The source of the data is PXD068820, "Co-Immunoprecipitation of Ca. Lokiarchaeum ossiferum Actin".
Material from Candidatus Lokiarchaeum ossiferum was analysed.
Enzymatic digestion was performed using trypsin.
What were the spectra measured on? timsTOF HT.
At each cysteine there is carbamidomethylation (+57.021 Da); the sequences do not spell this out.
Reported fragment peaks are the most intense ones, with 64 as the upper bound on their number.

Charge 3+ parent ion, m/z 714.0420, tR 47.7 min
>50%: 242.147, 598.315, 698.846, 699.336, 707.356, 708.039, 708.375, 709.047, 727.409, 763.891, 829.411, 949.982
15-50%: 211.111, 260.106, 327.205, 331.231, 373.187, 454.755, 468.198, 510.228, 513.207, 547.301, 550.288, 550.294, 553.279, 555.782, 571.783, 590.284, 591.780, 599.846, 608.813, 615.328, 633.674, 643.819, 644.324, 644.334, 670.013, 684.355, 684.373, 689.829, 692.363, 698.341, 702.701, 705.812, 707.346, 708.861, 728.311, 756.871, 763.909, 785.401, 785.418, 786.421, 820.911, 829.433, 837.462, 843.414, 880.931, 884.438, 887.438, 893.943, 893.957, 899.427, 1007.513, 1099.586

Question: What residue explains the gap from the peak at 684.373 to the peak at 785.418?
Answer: The difference is 101.045, which corresponds to threonine (T), residue mass 101.048.

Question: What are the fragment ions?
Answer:
* 331.23 = y_3 +IAK
* 547.30 = y_5 +SE
* 684.37 = y_6 +H
* 785.42 = y_7 +T
* 1099.59 = y_10 +SNI
* 550.29 = y_10^2+
* 707.36 = y_13^2+ +QAD
* 763.89 = y_14^2+ +L
* 829.41 = y_15^2+ +M
* 949.98 = y_17^2+ +IQ
* 242.15 = b_2 +QL
* 727.41 = b_6
* 698.34 = y_13-H2O^2+
* 698.85 = y_13-NH3^2+
* 820.91 = y_15-NH3^2+
* 884.44 = y_16-H2O^2+
* 837.46 = b_7-H2O
* 708.04 = parent-H2O^3+
* 708.38 = parent-NH3^3+
* 373.19 = IQM internal

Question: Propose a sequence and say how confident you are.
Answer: QLIQMLQADSNITHSEIAK (0.99)

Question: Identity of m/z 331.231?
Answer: m/z 331.231 represents y_3, namely the last 3 residues (IAK), charge 1+.

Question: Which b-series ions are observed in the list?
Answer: b2 and b6.